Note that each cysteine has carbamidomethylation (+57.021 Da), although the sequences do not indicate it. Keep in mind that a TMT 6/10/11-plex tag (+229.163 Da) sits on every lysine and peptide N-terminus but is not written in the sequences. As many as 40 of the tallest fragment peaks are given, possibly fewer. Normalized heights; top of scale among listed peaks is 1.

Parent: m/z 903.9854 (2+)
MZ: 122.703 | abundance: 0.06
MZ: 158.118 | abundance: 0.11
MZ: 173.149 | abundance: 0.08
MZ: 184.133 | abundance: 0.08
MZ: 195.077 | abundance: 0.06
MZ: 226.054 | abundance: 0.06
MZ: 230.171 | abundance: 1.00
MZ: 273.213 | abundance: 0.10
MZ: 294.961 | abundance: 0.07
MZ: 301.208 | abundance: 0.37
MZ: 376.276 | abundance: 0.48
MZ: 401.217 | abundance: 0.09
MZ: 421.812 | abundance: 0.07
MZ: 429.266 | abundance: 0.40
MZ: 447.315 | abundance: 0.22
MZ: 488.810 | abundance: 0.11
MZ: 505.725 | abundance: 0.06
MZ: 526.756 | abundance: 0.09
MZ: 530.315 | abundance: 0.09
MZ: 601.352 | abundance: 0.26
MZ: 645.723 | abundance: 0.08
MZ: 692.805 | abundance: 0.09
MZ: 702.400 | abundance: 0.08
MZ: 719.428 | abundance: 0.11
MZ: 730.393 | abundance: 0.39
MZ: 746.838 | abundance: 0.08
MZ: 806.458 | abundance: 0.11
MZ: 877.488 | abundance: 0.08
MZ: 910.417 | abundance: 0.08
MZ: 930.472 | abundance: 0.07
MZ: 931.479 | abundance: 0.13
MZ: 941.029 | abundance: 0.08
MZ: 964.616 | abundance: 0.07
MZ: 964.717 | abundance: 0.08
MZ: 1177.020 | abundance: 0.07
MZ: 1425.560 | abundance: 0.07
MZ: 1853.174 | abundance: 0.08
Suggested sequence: AQTAEAEASSGGAAK
Posterior probability: 99%
Modifications: only the fixed ones
Elemental formula: C69[13C]8H129N19[15N]2O28
Calculated mass: 1805.9525 Da
Matched intensity: 67%
Cleavages seen: 10 of 14
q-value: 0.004
From protein: Myosin-2 (Myh2, G3UW82)
Species: Mus musculus
Observed mass: 1805.956 Da
Specificity: one end was not made by the enzyme
Peak labels:
ion	m/z
y1	376.276
y2	447.315
y6	719.428
y7	806.458
y8	877.488
b1	301.208
b2	429.266
b3	530.315
b4	601.352
b5	730.393
b7	930.472
y6-17	702.400
a1	273.213
intact tag	230.171

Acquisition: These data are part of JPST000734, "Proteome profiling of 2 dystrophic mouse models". The sample derives from Mus musculus. Recorded for this sample: strain: C57BL/6 background; material: tibialis anterior muscle; health: mixed: healthy and Duchenne muscular dystrophy models; time: 16 weeks of age; multiplexed genotypes: wild type, mdx, mdx52 (3 mice each); fraction: IEF fraction 52. Digestion enzyme: trypsin. Mass spectrometer Q Exactive, fragmentation HCD.